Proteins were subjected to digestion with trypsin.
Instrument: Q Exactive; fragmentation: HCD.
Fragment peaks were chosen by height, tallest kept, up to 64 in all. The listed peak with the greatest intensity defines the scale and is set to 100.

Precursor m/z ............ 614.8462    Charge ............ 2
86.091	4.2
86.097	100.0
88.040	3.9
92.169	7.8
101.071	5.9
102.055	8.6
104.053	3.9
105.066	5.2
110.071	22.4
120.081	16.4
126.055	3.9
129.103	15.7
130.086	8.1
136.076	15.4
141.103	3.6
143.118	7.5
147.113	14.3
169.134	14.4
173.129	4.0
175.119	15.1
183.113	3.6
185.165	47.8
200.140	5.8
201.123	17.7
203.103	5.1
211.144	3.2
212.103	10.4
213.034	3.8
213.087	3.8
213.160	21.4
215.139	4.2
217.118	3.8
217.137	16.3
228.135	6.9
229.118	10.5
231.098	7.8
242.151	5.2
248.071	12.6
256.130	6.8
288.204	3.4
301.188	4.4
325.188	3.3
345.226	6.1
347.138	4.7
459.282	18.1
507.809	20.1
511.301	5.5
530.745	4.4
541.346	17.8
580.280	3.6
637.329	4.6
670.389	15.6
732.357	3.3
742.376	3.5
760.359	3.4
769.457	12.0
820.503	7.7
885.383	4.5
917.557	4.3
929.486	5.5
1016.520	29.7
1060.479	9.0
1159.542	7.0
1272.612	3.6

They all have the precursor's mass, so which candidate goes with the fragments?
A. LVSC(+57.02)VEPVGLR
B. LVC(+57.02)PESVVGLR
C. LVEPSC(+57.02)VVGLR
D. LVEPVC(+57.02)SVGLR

LVSC(+57.02)VEPVGLR, option A.

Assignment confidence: 0.99
Explained peaks:
m/z 86.10: imm L/I
m/z 102.06: imm E
m/z 175.12: y1
m/z 185.17: a2
m/z 201.12: internal VE-CO
m/z 213.16: b2
m/z 229.12: internal VE
m/z 248.07: internal SC(+57.02)
m/z 288.20: y2
m/z 345.23: y3
m/z 347.14: internal VSC(+57.02)
m/z 541.35: y5
m/z 670.39: y6
m/z 769.46: y7
m/z 929.49: y8
m/z 1016.52: y9